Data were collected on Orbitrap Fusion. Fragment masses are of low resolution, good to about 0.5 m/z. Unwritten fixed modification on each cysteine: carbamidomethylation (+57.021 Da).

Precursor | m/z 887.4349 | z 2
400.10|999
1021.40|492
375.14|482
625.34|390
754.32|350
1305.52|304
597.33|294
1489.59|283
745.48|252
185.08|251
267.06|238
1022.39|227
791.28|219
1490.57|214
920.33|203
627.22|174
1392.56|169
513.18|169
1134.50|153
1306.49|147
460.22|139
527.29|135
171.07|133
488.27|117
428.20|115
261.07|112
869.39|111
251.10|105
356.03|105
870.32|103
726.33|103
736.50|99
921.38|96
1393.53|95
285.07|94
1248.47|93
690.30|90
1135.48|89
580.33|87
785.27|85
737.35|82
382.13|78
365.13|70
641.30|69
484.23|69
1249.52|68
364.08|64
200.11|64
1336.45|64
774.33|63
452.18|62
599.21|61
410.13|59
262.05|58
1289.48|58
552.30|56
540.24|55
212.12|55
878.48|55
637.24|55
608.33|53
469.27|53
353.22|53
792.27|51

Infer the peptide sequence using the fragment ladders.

Taking the precursor at m/z 887.4349 with its charge of 2+, we get a neutral mass of 1772.855 Da.

y series, reading in from the C-terminus, initial value water plus a proton (19.018):
y? 185.08: +166.06 = an unassigned stretch
y? 428.20: +243.12 = a gap (could be D + K/Q, or E + N, or G + W, or R + S, in either order)
y? 527.29: +99.09 = V
y? 690.30: +163.01 = Y
y? 791.28: +100.98 = T
y? 920.33: +129.05 = E
y? 1021.40: +101.07 = T
y? 1134.50: +113.10 = L/I
y? 1248.47: +113.97 = N
y? 1305.52: +57.05 = G
y? 1392.56: +87.04 = S
y? 1489.59: +97.03 = P
Gap from the last y ion to MH+: 284.27 = a gap (could be F + H, or H + M(+15.99), or K/Q + R, in either order)

b ladder as read from the N-terminus, with a proton (1.007) as the base:
b2 171.07: +170.06 = a gap (could be A + V, or G + L/I, in either order)
b3 285.07: +114.00 = N
b4 382.13: +97.06 = P
b5 469.27: +87.14 = S

From these steps alone: [170.06]NPSGNLTETYV[243.12][166.06]. I and L are not distinguished.

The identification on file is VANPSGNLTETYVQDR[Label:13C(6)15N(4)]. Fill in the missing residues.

170.06 = VA (calculated 170.106)
243.12 = QD (calculated 243.086)
166.06 = R[Label:13C(6)15N(4)] (calculated 166.109)
The whole peptide comes to 1772.857 Da, against 1772.855 measured.

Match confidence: 0.99
Assignments: 171.07 = b2+, 185.08 = y1+, 267.06 = b3-H2O+, 285.07 = b3+, 364.08 = b4-H2O+, 365.13 = b4-NH3+, 382.13 = b4+, 410.13 = y3-H2O+, 428.20 = y3+, 452.18 = b5-NH3+, 469.27 = b5+, 527.29 = y4+, 690.30 = y5+, 745.48 = y13++, 774.33 = y6-NH3+, 791.28 = y6+, 792.27 = y6+ M+1, 878.48 = precursor-H2O++, 920.33 = y7+, 921.38 = y7+ M+1, 1021.40 = y8+, 1022.39 = y8+ M+1, 1134.50 = y9+, 1135.48 = y9+ M+1, 1248.47 = y10+, 1249.52 = y10+ M+1, 1305.52 = y11+, 1306.49 = y11+ M+1, 1392.56 = y12+, 1393.53 = y12+ M+1, 1489.59 = y13+, 1490.57 = y13+ M+1